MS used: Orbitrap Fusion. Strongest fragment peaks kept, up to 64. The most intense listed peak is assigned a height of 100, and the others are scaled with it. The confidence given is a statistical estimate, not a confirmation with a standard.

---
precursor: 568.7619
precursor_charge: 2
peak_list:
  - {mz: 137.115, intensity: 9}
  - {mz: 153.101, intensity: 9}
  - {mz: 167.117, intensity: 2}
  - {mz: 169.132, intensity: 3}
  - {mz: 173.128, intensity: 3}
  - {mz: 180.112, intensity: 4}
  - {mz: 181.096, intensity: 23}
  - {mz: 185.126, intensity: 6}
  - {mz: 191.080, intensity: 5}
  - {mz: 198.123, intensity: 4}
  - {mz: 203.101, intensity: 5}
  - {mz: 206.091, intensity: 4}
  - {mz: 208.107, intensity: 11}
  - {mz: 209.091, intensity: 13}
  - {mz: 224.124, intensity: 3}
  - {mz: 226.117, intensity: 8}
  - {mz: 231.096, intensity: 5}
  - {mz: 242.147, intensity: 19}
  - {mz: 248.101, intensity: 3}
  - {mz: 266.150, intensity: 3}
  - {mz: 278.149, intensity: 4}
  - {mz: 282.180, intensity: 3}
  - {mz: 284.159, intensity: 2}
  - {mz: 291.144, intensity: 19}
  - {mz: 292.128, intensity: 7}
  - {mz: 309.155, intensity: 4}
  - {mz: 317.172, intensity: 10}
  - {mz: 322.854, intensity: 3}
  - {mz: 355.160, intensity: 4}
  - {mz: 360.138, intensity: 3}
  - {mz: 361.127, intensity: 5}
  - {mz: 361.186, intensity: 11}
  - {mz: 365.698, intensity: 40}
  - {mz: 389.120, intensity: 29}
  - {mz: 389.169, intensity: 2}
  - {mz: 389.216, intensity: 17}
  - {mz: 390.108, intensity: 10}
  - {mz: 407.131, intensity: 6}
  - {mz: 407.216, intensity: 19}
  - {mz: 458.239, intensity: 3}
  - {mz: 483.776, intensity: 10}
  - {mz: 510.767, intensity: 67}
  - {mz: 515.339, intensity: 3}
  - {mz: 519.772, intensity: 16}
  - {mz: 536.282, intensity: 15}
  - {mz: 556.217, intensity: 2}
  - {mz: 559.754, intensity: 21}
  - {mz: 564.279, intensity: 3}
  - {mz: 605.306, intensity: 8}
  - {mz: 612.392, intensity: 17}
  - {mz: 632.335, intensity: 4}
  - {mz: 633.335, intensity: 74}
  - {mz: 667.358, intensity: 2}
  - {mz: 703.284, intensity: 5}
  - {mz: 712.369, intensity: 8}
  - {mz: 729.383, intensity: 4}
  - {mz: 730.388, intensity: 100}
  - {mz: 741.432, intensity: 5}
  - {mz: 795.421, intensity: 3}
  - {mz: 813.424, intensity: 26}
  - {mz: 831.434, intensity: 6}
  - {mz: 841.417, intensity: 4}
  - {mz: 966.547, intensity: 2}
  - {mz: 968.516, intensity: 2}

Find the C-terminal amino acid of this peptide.
Arginine (R)

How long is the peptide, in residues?
It contains 9 residues.

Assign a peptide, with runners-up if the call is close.
QPT[+79.9663]PPFFGR[+10.0083]
Match probability: 99%

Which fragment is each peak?
- 730.39: y6
- 633.34: y5
- 365.70: y6²⁺
- 389.12: b3-H2O
- 813.42: y7-H3PO4
- 559.75: parent-H2O²⁺
- 407.22: y7-H3PO4²⁺
- 242.15: y2
- 389.22: y3
- 519.77: parent-H3PO4²⁺
- 536.28: y4
- 209.09: b2-NH3
- 208.11: b2-H2O
- 317.17: y5²⁺
- 390.11: b3-NH3
- 226.12: b2
- 185.13: y1
- 407.13: b3
- 198.12: a2
- 309.16: b3-H3PO4
- 167.12: y1-H2O

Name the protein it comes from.
RNA-binding protein 14 (RBM14, Q96PK6), residues 204 to 212.

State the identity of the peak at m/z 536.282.
You are looking at y4 at m/z 536.282, which corresponds to the last 4 residues (FFGR), charge 1+.

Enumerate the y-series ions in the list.
y1, y2, y3, y4, y5 and y6.